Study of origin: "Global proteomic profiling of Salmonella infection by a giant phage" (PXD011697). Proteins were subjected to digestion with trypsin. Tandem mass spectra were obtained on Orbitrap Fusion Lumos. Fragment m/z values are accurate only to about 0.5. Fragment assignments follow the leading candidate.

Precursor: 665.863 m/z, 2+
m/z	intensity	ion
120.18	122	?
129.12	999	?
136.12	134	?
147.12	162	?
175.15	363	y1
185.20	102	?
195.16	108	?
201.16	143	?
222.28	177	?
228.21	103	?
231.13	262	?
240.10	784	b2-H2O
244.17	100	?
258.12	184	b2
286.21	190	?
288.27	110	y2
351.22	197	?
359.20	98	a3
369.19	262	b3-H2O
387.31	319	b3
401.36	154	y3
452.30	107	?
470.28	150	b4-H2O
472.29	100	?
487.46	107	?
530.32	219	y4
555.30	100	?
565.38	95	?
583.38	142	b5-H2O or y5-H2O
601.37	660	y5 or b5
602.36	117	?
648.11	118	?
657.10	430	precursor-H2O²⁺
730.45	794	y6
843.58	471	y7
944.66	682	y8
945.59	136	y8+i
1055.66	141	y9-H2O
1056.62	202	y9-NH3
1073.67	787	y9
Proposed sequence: EKETLEAEIIR
P(correct): 99%
PTMs: none; Intensity explained: 67%; Backbone bonds with an ion: 8 of 10; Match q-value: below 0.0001; Observed mass: 1329.711 Da